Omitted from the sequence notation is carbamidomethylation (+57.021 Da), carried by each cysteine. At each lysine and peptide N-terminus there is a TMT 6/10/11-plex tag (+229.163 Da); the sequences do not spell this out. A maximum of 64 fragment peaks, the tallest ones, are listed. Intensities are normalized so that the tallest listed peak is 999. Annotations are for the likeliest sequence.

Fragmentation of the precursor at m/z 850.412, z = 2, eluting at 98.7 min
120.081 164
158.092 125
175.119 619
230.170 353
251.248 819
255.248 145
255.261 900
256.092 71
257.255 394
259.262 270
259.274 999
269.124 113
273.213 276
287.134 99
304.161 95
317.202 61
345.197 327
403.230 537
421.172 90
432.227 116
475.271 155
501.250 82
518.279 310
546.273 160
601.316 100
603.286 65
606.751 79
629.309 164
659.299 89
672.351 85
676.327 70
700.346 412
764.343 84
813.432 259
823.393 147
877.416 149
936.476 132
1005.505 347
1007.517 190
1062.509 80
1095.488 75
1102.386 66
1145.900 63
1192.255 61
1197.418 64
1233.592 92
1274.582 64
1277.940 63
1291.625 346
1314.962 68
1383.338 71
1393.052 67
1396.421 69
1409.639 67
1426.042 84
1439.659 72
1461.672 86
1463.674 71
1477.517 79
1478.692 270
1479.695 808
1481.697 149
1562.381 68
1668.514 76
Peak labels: y1 175.119 | y2 304.161 | y3 403.230 | y6 676.327 | y7 823.393 | y8 936.476 | y9 1007.517 | b1 345.197 | b2 432.227 | b3 546.273 | b5 764.343 | y1-NH3 158.092 | y2-NH3 287.134 | y6-NH3 659.299 | y12-CH4SO 1291.625 | b4-CH4SO 629.309 | b5-CH4SO 700.346 | b6-CH4SO 813.432 | b10-CH4SO 1233.592 | a1 317.202 | a3 518.279 | int. FGTD 421.172 | F immonium 120.081 | cleaved tag 230.170
Top hit: DSNM[Oxidation]ALFGTDVER
Assignment confidence: 99%
Runners-up: -
Chemical formula: C68[13C]4H115N18[15N]O26S; Monoisotopic mass: 1698.8086 Da; Explained intensity: 40%; Protein match: Actin-modulator (MGAL_10B082711, A0A8B6HGI4); Stretches of unproven order: G8-D10

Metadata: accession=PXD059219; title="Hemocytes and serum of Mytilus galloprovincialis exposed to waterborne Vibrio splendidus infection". The origin of the sample is Mytilus galloprovincialis. Sample conditions: run type: fraction series; material: hemocytes; tmt mix: 5 control and 5 Vibrio splendidus infected pools; fraction: high pH fraction 3. Proteins were cut into peptides with trypsin. Acquisition instrument: LTQ Orbitrap Elite.